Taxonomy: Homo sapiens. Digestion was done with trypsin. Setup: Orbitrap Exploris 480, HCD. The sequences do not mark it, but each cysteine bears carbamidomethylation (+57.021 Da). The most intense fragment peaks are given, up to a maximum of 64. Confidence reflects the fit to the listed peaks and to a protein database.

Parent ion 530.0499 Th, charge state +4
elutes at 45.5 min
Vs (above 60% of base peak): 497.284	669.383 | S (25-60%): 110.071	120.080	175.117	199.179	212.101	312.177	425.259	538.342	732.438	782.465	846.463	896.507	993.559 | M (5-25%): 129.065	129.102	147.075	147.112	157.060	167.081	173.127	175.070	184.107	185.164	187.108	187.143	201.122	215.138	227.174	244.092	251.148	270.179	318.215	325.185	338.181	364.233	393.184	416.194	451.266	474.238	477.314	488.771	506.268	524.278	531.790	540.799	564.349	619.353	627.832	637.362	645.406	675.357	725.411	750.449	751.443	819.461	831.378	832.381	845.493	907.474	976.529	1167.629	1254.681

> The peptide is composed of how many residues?
19 residues in total.

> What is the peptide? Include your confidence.
ILIHSVSLSSSPNIMLLHR (0.99)

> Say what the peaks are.
- imm H, 110.07
- internal SS-CO, 147.08
- internal SS-H2O, 157.06
- internal SL-CO, 173.13
- internal SS, 175.07
- y1, 175.12
- internal PN-CO, 184.11
- internal SV, 187.11
- a2, 199.18
- internal SL, 201.12
- internal PN, 212.10
- b2, 227.17
- internal IH, 251.15
- y2, 312.18
- internal PNI, 325.19
- internal IHS, 338.18
- internal LIH, 364.23
- y3, 425.26
- internal LIHS, 451.27
- b4, 477.31
- y8-NH3++, 488.77
- y8++, 497.28
- y9-H2O++, 531.79
- y4, 538.34
- y9++, 540.80
- b5, 564.35
- y11++, 627.83
- b6-H2O, 645.41
- y5, 669.38
- b7-H2O, 732.44
- b7, 750.45
- y6, 782.47
- y7, 896.51
- y8-NH3, 976.53
- y8, 993.56
- y10, 1167.63

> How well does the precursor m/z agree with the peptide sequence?
The calculated m/z is 530.0529, so the error is -5.7 ppm.